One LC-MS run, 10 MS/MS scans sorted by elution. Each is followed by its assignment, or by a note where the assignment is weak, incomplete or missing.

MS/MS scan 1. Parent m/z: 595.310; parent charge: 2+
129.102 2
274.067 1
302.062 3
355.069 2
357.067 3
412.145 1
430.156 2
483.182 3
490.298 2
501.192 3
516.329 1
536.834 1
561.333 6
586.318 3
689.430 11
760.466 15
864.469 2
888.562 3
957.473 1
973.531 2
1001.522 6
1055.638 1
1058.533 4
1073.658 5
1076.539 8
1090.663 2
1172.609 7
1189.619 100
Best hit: LFCHQATRTL
ID confidence: 0.90
Mods: none
From protein: Atypical chemokine receptor 1 (ACKR1, Q16570)
Location: 306-315
Precursor neutral mass: 1188.605 Da
Stretches of unproven order: F2-Q5, T7-R8
Identified fragments:
parent	1189.62
y9	1076.54
y5	561.33
b9	1058.53
y4	490.30
b8	957.47

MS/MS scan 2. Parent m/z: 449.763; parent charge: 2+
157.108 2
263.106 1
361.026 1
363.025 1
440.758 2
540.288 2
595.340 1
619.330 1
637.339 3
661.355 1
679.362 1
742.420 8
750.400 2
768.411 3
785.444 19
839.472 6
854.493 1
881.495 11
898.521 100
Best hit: RPANRTAL
ID confidence: 0.90
Mods: none
From protein: Probable E3 ubiquitin-protein ligase HERC1 (HERC1, Q15751)
Location: 2730-2737
Precursor neutral mass: 897.511 Da
Stretches of unproven order: P2-R5, T6-L8
Identified fragments:
parent	898.52
y7	742.42
parent-18^2	440.76
b7-17	750.40
b5	595.34
b6-17	679.36

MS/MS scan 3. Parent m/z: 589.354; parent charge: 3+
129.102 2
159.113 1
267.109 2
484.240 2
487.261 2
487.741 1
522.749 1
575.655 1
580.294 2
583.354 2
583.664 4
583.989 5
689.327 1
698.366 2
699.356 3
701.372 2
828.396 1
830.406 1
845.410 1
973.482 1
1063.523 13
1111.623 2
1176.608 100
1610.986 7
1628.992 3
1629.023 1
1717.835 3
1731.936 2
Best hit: KIRVFIGGKINRIDH
ID confidence: 0.25
Precursor neutral mass: 1765.040 Da
Identified fragments:
b14	1610.99
parent-18^3	583.35

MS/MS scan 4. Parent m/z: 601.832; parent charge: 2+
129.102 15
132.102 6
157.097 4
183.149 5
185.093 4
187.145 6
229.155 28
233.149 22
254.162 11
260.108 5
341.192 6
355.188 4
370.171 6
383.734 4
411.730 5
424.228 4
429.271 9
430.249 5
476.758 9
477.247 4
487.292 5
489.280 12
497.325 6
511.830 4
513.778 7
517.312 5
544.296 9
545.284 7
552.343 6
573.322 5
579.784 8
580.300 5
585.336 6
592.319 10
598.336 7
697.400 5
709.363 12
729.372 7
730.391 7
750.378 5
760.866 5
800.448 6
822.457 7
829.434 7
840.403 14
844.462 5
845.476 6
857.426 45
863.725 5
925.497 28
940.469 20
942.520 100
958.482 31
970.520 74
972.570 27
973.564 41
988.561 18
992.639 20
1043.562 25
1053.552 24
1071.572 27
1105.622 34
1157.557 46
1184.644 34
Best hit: RPSKEMQITI
ID confidence: 0.98
Mods: none
From protein: One cut domain family member 2 (ONECUT2, O95948)
Location: 450-459
Precursor neutral mass: 1201.649 Da
Stretches of unproven order: R1-P2, K4-E5
Identified fragments:
a8	942.52
b8	970.52
b7	857.43
b9	1071.57
a9	1043.56
b9-18	1053.55
y2	233.15
b7-17	840.40
b2	254.16
b8-18^2	476.76
b5	598.34
b6	729.37
a7	829.43
y1	132.10
b3	341.19
y7-18	844.46
b8-17^2	477.25

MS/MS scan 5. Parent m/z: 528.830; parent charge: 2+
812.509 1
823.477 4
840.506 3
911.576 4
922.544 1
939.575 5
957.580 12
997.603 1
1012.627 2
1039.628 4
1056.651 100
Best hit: RIRELTAVV
ID confidence: 0.80
Precursor neutral mass: 1055.645 Da
Identified fragments:
parent	1056.65
b8	939.58
b7-17	823.48
a8	911.58
b7	840.51
b8-17	922.54
a7	812.51

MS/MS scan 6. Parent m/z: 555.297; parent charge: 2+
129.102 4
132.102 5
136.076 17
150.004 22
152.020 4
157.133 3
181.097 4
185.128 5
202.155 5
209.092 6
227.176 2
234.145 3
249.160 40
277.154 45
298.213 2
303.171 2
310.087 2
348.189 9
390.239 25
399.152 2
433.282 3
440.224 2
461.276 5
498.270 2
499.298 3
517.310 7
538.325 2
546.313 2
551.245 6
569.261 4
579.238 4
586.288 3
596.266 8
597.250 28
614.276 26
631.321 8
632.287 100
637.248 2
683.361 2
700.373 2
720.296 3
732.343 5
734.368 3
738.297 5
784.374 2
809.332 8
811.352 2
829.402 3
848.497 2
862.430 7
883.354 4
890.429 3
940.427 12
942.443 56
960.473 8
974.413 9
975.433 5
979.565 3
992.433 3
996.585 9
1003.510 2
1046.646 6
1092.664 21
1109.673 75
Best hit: unidentified
Precursor neutral mass: 1108.579 Da

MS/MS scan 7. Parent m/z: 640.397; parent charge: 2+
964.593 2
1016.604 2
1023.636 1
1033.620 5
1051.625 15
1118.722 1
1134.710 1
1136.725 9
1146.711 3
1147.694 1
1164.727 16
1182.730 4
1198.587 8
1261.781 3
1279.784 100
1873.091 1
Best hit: RPRNLTILSLP
ID confidence: 0.90
Mods: none
From protein: Cyclin-F (CCNF, P41002)
Location: 26-36
Precursor neutral mass: 1278.779 Da
Stretches of unproven order: R1-L8
Identified fragments:
parent	1279.78
b10	1164.73
b9	1051.63
a10	1136.73
b9-18	1033.62
b10-18	1146.71
b8	964.59
b10-17	1147.69
a9	1023.64

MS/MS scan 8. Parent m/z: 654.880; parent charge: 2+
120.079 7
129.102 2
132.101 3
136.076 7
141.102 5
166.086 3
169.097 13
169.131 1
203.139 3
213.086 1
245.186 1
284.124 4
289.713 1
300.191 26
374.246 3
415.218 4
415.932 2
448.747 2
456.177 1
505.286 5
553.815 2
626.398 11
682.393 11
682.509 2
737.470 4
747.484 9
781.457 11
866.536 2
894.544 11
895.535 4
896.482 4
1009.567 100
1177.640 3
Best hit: IPRVTDVLDPAL
ID confidence: 0.98
Mods: none
From protein: RecQ-mediated genome instability protein 1 (RMI1, Q9H9A7)
Location: 229-240
Precursor neutral mass: 1307.745 Da
Stretches of unproven order: I1-D6
Identified fragments:
b9	1009.57
y3	300.19
PA internal	169.10
b7	781.46
b8	894.54
b6	682.39
PA-28 internal	141.10
b9^2	505.29
y4	415.22
DPA internal	284.12
y1	132.10
y2	203.14
b10^2	553.82
DP internal	213.09

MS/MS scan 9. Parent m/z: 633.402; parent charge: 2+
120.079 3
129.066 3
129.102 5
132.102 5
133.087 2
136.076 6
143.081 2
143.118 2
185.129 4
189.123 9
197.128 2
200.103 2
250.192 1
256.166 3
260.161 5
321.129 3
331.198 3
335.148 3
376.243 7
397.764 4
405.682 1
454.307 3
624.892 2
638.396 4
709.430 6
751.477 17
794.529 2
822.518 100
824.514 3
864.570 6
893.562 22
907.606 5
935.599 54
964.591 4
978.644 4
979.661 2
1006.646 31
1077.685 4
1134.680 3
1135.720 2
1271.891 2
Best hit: APRSLLLALAAGL
ID confidence: 0.98
Mods: none
From protein: Arylsulfatase A (ARSA, P15289)
Location: 3-15
Precursor neutral mass: 1264.789 Da
Stretches of unproven order: A1-L6
Identified fragments:
b8	822.52
b9	935.60
b10	1006.65
b7	751.48
y2	189.12
b7^2	376.24
y3	260.16
a9	907.61
y1	132.10
LA internal	185.13
b11	1077.69
b6	638.40
a10	978.64
b12	1134.68
ALA internal	256.17
AG internal	129.07
y4	331.20
parent-17^2	624.89
AA internal	143.08
a8	794.53
AAG internal	200.10

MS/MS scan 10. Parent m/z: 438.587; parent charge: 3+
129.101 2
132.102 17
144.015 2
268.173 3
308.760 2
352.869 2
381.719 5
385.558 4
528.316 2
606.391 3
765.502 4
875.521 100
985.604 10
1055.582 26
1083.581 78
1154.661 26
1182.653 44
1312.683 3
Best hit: no peptide assigned
Precursor neutral mass: 1312.739 Da

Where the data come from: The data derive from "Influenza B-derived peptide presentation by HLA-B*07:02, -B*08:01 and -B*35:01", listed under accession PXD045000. This sample is of Homo sapiens origin. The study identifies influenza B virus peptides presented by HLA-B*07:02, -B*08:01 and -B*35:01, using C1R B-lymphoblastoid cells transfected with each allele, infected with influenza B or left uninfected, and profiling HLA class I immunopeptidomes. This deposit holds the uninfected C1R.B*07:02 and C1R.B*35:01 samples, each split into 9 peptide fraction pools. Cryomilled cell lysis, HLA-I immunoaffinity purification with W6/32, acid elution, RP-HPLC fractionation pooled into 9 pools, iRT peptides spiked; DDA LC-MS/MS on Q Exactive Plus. Experimental condition: strain: C1R.B*07:02; material: B-lymphoblastoid cells; genotype: transfected with HLA-B*07:02; treatment: uninfected; extract: HLA class I peptides immunopurified with W6/32 antibody; fraction: pool 7. Protease treatment was omitted before the peptides were measured.